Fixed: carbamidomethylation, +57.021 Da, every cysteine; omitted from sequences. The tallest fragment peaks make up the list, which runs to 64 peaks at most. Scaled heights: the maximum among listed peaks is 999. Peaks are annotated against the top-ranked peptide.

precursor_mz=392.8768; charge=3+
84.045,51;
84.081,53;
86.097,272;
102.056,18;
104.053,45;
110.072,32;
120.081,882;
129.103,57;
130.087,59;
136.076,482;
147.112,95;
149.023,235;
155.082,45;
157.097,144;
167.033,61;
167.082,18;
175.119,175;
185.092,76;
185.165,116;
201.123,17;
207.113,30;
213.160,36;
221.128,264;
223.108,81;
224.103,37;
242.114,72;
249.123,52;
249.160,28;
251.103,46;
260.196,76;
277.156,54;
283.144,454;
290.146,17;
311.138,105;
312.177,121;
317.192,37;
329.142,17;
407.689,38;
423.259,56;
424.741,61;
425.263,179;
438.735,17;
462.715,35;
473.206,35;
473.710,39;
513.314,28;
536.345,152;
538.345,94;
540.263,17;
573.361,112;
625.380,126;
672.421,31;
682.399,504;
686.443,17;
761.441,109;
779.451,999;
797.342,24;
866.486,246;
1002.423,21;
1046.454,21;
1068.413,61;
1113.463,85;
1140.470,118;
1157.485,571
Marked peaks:
mz,ion
779.451,y(7)
120.081,F immonium
682.399,y(6)
136.076,Y immonium
283.144,a(2)
86.097,L/I immonium
866.486,y(8)
425.263,y(3)
175.119,y(1)
157.097,SP-CO internal
625.380,y(5)
312.177,y(2)
761.441,y(7)-H2O
311.138,b(2)
538.345,y(4)
223.108,YS-CO internal
185.092,SP internal
242.114,SPG internal
424.741,y(8)-H2O^2
251.103,YS internal
155.082,PG internal
224.103,SPG-H2O internal
110.072,H immonium
167.082,SP-H2O internal
201.123,SL internal
Ranking:
#1 FYSPGSLLHR, 99%
Calculated monoisotopic mass: 1175.6087 Da
Mass error: -0.1 ppm
Share of listed intensity explained: 65%
Bonds covered: 8 of 9
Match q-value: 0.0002
Measured neutral mass: 1175.609 Da

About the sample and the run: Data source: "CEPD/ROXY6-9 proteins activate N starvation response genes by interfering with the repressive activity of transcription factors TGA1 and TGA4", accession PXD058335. Origin (species): Arabidopsis thaliana. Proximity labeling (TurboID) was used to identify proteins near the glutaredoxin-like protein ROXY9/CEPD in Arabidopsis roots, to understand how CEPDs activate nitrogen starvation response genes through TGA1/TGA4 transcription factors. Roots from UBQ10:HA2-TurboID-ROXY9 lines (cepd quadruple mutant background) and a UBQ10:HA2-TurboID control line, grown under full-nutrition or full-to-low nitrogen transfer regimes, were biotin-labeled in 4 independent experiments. Sample details: strain: Col-0; material: root; treatment: biotin 150 µM, 1 h; extract: streptavidin pull-down of biotinylated proteins. Proteolytic enzyme: trypsin. Instrument: Q Exactive HF. Where isotope peaks gave a fragment's charge, it was converted to its singly charged m/z.